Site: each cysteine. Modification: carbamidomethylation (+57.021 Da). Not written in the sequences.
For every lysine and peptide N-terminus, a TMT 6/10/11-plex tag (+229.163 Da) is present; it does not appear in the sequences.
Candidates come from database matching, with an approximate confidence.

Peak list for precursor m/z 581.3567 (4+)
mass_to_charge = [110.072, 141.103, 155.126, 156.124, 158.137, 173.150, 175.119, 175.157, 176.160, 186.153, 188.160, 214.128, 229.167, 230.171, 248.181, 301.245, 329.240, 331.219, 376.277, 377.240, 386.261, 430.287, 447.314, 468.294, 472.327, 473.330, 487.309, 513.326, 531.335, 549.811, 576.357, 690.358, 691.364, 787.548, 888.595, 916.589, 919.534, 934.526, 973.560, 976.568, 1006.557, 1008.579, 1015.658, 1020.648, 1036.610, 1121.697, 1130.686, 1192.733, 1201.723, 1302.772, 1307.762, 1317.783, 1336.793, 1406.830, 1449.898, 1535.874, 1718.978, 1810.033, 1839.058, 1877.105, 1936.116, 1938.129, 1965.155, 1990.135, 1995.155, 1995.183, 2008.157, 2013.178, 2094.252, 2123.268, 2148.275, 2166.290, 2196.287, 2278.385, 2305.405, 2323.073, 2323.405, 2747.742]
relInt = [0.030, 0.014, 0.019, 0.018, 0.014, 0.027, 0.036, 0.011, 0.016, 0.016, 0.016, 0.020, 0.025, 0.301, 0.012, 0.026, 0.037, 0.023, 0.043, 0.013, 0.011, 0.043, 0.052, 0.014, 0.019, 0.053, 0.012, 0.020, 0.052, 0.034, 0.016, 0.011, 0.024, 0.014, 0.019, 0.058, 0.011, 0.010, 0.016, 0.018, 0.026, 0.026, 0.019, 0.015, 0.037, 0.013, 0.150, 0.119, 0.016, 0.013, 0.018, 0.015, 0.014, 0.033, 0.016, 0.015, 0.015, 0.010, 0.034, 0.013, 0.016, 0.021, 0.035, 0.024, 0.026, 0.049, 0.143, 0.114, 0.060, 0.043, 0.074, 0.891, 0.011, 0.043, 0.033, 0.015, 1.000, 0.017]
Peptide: VTKEVDATSKEAK (99%)
Mods: only the fixed ones
Chemical formula: C91[13C]16H184N20[15N]4O31
Monoisotopic mass: 2321.3978 Da
Precursor mass error: -0.0 ppm
Explained intensity: 23%
Backbone bonds with an ion: 11 of 12
Protein match: Craniofacial development protein 1 (CFDP1, Q9UEE9)
Neutral mass: 2321.398 Da
Fragment annotation: 230.171 -> tag ion; 1130.686 -> b6; 1192.733 -> y7; 916.589 -> b4; 447.314 -> y2; 376.277 -> y1; 430.287 -> b2; 329.240 -> b1; 1406.830 -> y9; 301.245 -> a1; 888.595 -> a4; 1015.658 -> b5; 1307.762 -> y8; 1201.723 -> b7; 576.357 -> y3; 1535.874 -> y10; 1020.648 -> y5; 787.548 -> b3; 1121.697 -> y6; 1302.772 -> b8

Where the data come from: The origin of the sample is Homo sapiens. Experimental condition: strain: iPSC line with NKX2-1 GFP and SFTPC tdTomato reporters; material: iPSC-derived alveolar epithelial type 2 cells; genotype: doxycycline-inducible KRAS G12D in AAVS1; extract: whole proteome; tmt mix: doxycycline vs vehicle. Enzyme used for proteolysis: trypsin. Instrument: Q Exactive HF-X. Charge deconvolution was applied to those fragments whose charge was readable.